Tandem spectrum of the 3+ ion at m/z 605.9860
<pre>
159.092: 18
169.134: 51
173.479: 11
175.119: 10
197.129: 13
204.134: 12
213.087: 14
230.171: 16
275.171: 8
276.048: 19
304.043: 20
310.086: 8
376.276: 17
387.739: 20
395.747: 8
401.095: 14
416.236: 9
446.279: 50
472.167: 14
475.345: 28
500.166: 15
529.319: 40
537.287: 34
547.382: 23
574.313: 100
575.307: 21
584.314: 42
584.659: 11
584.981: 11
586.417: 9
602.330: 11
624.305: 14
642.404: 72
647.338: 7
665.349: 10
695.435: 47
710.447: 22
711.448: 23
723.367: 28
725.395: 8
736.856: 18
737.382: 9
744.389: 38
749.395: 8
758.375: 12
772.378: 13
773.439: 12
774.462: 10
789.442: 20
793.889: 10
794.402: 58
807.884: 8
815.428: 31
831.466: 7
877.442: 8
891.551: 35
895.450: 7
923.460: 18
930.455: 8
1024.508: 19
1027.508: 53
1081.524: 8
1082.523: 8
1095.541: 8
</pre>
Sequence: (tmt)-GELLM(ox)PDAPETIER
Reliability: 0.99
Close rivals: n/a
Monoisotopic mass: 1814.9287 Da
Precursor error: +4.1 ppm
Intensity explained: 23%
Bonds covered: 9 of 13
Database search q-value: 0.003
From protein: Coatomer subunit beta (CHLRE_04g217921v5, A0A2K3DTG4)
Protein's organism: Chlamydomonas reinhardtii
Order not fixed by the main ion series: G1-E2, E10-E13
Fragment assignments:
  175.12 y1 +R
  647.34 y5
  744.39 y6 +P
  815.43 y7 +A
  930.46 y8 +D
  1027.51 y9 +P
  416.24 b2 +(tmt)-GE
  529.32 b3 +L
  642.40 b4 +L
  789.44 b5 +M(ox)
  230.17 intact tag

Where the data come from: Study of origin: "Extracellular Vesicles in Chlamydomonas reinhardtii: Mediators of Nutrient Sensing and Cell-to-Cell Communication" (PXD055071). Organism(s): Chlamydomonas reinhardtii. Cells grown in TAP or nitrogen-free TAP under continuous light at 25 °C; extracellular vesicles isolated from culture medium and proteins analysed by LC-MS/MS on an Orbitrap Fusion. Conditions of this sample: material: extracellular vesicles from culture medium. The peptides come from proteins digested with trypsin. Which instrument and fragmentation? Orbitrap Fusion and HCD.